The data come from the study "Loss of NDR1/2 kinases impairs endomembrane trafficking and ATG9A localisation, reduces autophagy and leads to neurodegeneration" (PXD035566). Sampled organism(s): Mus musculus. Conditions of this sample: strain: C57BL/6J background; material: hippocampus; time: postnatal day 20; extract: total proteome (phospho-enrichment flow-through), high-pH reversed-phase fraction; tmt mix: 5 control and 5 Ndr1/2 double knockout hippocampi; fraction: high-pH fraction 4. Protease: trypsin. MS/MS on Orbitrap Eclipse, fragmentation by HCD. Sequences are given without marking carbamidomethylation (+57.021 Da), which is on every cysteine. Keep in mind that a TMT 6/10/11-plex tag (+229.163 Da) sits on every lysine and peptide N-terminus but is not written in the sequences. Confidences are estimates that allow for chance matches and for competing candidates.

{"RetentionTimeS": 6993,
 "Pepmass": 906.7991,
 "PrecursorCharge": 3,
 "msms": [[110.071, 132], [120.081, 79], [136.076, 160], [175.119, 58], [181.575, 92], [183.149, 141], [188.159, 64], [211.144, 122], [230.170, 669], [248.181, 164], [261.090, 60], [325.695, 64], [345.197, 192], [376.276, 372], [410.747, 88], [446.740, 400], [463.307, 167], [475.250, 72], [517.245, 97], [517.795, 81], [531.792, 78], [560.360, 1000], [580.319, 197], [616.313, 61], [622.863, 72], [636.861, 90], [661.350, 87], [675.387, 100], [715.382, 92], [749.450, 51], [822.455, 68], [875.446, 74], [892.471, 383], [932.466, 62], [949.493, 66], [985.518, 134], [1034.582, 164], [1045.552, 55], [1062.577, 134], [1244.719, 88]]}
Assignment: YREVN(deam)GLPIMESNYFDPSK
Reliability: 98%
Mods: deamidation on N5
Formula: C117[13C]8H190N26[15N]2O37S
Monoisotopic mass: 2717.3776 Da
Backbone bonds with an ion: 11 of 18
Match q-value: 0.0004
Species: Mus musculus
Order taken from the database: Y1-N5, M10-N13
Matched peaks:
560.360,y3
230.170,tag ion
446.740,b5++
892.471,b5
376.276,y1
580.319,b8++
463.307,y2
1034.582,a7
136.076,Y immonium
183.149,LP-CO internal
985.518,y6
1062.577,b7
211.144,LP internal
675.387,y4
636.861,b9++
661.350,b3-NH3
120.081,F immonium
531.792,b7++
875.446,b5-NH3
475.250,b6++
822.455,y5
949.493,b6
932.466,b6-NH3
261.090,ME internal
1045.552,b7-NH3